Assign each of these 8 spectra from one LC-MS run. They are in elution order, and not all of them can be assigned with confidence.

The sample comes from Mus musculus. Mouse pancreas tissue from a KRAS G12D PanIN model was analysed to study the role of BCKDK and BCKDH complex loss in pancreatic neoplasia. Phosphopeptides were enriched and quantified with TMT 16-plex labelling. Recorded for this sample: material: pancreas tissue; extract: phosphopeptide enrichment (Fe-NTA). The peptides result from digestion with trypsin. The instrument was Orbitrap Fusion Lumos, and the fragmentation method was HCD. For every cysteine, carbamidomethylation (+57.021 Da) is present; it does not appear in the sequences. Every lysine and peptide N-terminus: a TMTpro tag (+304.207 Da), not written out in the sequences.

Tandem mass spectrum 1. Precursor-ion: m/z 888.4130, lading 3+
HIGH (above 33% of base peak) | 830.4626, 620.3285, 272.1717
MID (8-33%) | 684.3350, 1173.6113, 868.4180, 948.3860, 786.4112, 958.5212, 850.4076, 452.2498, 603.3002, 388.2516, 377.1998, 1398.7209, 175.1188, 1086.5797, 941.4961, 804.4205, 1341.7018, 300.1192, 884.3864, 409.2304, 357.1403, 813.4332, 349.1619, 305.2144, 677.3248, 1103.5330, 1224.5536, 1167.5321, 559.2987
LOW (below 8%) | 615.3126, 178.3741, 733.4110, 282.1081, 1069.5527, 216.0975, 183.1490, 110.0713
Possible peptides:
1. M[Oxidation]YS[Phospho]PSPSDGPASQQPLPNHPR 95%
Species: Mus musculus
Neutral mass: 2662.217 Da
Peaks accounted for:
830.4626 → y7
620.3285 → y5
272.1717 → y2
684.3350 → b3-H3PO4
1173.6113 → y10
868.4180 → b5-H3PO4
948.3860 → b5-H2O
958.5212 → y8
452.2498 → b1
603.3002 → y5-NH3
1398.7209 → y13
175.1188 → y1
1086.5797 → y9
941.4961 → y8-NH3
1341.7018 → y12
300.1192 → PSD internal
409.2304 → y3
357.1403 → PSDG internal
813.4332 → y7-NH3
349.1619 → PNH internal
305.2144 → intact tag
1224.5536 → b9-H3PO4
1167.5321 → b8-H3PO4
559.2987 → PLPNH internal
615.3126 → b2
733.4110 → y6
282.1081 → PSD-H2O internal
1069.5527 → y9-NH3
216.0975 → SQ internal
110.0713 → immonium H

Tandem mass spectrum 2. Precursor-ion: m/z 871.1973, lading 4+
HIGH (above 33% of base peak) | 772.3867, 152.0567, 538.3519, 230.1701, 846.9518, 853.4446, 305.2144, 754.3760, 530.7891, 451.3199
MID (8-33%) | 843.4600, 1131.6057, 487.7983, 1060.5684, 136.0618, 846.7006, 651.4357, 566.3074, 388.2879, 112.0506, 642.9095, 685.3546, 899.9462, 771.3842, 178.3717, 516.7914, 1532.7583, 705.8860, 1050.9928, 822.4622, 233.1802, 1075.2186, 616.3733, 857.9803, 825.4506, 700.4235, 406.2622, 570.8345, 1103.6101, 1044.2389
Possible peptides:
1. TARPNSEAPLS[Phospho]GSEDADDSNKLSK 85%
2. TARPNSEAPLSGS[Phospho]EDADDSNKLSK 5%
Species: Mus musculus
Neutral mass: 3480.760 Da
Peaks accounted for, assuming the first:
538.3519 → y2
846.9518 → parent-H3PO4++++ M+1
305.2144 → intact tag
530.7891 → b7++
451.3199 → y1
1131.6057 → b8
1060.5684 → b7
846.7006 → parent-H3PO4++++
651.4357 → y3
566.3074 → b8++
642.9095 → y6++
899.9462 → b15-H3PO4++
705.8860 → b11-H3PO4++
616.3733 → b3-NH3
700.4235 → y7++
406.2622 → b1
1103.6101 → a8

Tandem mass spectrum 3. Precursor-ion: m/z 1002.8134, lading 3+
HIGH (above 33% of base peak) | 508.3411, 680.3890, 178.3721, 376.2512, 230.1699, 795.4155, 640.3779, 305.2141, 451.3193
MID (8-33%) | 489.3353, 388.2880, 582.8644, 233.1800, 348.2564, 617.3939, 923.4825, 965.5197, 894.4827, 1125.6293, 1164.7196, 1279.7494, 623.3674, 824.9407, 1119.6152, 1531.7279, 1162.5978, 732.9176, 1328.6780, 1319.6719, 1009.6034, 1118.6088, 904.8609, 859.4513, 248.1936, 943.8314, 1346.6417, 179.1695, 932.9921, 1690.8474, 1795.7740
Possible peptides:
1. AIQKDDGQS[Phospho]DS[Phospho]QAVDGDGK 99%
Species: Mus musculus
Neutral mass: 3005.418 Da
Peaks accounted for:
508.3411 → y2
680.3890 → y4
376.2512 → b1
795.4155 → y5
640.3779 → b6++
305.2141 → intact tag
451.3193 → y1
489.3353 → b2
582.8644 → b5++
348.2564 → a1
617.3939 → b3
965.5197 → y7
894.4827 → y6
1164.7196 → b5
1279.7494 → b6
623.3674 → y3
824.9407 → b10-H3PO4++
1162.5978 → y9-H3PO4
732.9176 → b8++

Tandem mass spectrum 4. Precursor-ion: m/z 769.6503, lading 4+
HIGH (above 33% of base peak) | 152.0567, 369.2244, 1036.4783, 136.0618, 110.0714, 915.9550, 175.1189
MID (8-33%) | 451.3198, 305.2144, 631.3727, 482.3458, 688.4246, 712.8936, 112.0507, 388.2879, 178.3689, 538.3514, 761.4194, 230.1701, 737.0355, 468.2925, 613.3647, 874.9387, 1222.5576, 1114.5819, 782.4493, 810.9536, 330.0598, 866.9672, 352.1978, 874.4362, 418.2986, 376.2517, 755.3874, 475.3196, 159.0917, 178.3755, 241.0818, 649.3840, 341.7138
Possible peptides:
1. AVSSPPTS[Phospho]PRPGSAATISSSASNIVPPR 50%
2. AVSSPPTSPRPGS[Phospho]AATISSSASNIVPPR 10%
3. AVSSPPT[Phospho]SPRPGSAATISSSASNIVPPR 10%
4. AVSS[Phospho]PPTSPRPGSAATISSSASNIVPPR 10%
Species: Mus musculus
Neutral mass: 3074.572 Da
Peaks accounted for, assuming the first:
369.2244 → y3
915.9550 → b16-H2O++
175.1189 → y1
305.2144 → intact tag
631.3727 → b4-H2O
468.2925 → y4
874.9387 → b15++ M+1
1114.5819 → y11
782.4493 → y7
352.1978 → y3-NH3
874.4362 → b15++
376.2517 → b1
475.3196 → b2
649.3840 → b4

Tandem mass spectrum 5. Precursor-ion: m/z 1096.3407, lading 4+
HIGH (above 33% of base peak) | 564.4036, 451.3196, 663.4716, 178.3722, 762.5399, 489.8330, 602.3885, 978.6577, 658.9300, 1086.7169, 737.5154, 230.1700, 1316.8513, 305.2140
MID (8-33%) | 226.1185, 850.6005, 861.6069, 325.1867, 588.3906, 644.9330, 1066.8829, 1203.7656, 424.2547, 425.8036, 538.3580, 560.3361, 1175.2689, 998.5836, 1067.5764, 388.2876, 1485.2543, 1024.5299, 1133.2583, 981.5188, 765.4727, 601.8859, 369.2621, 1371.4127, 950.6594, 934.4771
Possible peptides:
1. KIQPQLPDEDGNHS[Phospho]DKEDEQPQVVVLK 90%
Species: Mus musculus
Neutral mass: 4381.334 Da
Peaks accounted for:
564.4036 → y2
451.3196 → y1
663.4716 → y3
762.5399 → y4
489.8330 → b3++
602.3885 → b5++
978.6577 → b3
658.9300 → b6++
1086.7169 → y7
737.5154 → b1
1316.8513 → b6
305.2140 → intact tag
226.1185 → QP internal
850.6005 → b2
861.6069 → y5
325.1867 → PQV internal
1203.7656 → b5
424.2547 → PQVV internal
425.8036 → b2++
538.3580 → b4++
369.2621 → b1++
950.6594 → a3

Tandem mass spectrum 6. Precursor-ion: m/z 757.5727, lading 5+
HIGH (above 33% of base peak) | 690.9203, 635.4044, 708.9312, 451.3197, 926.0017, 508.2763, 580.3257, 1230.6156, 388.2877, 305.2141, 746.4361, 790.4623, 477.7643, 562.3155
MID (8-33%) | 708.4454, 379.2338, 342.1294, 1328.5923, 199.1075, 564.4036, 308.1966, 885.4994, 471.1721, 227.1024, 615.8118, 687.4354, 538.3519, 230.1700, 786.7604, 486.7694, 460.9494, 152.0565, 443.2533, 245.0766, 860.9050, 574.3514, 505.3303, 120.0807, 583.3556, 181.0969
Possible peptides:
1. TVS[Phospho]IS[Phospho]ESEEPPLAEPEDEPSKEPSK 55%
2. TVS[Phospho]ISES[Phospho]EEPPLAEPEDEPSKEPSK 30%
Species: Mus musculus
Neutral mass: 3782.827 Da
Peaks accounted for, assuming the first:
690.9203 → y7++
635.4044 → y3
451.3197 → y1
926.0017 → y11++
508.2763 → PPLAE internal
305.2141 → intact tag
746.4361 → y4-H2O
379.2338 → PPLA internal
342.1294 → PED internal
1328.5923 → b9-H3PO4
308.1966 → PPL internal
471.1721 → EPED internal
687.4354 → b4-H3PO4
538.3519 → y2
786.7604 → y16+++
460.9494 → y7+++
574.3514 → b3-H3PO4
505.3303 → b2

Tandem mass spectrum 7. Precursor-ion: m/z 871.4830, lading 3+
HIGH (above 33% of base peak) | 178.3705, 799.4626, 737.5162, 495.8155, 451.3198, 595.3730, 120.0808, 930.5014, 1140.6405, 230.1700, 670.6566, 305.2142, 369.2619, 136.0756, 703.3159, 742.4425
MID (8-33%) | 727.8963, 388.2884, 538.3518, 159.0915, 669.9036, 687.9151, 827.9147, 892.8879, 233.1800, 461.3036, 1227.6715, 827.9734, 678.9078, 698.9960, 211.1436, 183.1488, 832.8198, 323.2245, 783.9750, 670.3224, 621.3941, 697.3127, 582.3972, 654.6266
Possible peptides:
1. KPSS[Phospho]PSLSPLMGFGSK 98%
Species: Mus musculus
Neutral mass: 2611.427 Da
Peaks accounted for:
799.4626 → y5
737.5162 → b1
495.8155 → b4-H3PO4++
451.3198 → y1
595.3730 → y3
120.0808 → immonium F
930.5014 → y6
1140.6405 → y8
305.2142 → intact tag
369.2619 → b1++
742.4425 → y4
727.8963 → b8-H2O++
538.3518 → y2
687.9151 → b8-H3PO4++
461.3036 → b3++
1227.6715 → y9
211.1436 → PL internal
183.1488 → PL-CO internal

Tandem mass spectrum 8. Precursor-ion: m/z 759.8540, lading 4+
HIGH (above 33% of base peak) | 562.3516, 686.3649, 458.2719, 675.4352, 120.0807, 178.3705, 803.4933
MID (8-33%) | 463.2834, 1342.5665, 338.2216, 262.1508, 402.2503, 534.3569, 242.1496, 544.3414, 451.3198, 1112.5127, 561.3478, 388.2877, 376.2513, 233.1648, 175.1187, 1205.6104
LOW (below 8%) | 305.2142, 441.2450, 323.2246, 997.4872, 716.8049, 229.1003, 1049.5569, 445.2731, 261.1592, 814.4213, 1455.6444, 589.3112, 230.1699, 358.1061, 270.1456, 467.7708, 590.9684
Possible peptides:
1. ASVLQMDSSIFLDDDS[Phospho]NQPMPVSR 98%
Neutral mass: 3035.387 Da
Peaks accounted for:
562.3516 → b3
686.3649 → y6
458.2719 → y4
675.4352 → b4
120.0807 → immonium F
803.4933 → b5
463.2834 → b2
1342.5665 → y12-H3PO4
262.1508 → y2
534.3569 → a3
242.1496 → LQ internal
544.3414 → b3-H2O
1112.5127 → y10-H3PO4
376.2513 → b1
233.1648 → IF-CO internal
175.1187 → y1
1205.6104 → b9-H2O
305.2142 → intact tag
441.2450 → y4-NH3
997.4872 → y9-H3PO4
229.1003 → PM internal
1049.5569 → b7
445.2731 → b2-H2O
261.1592 → IF internal
814.4213 → y7
1455.6444 → y13-H3PO4
589.3112 → y5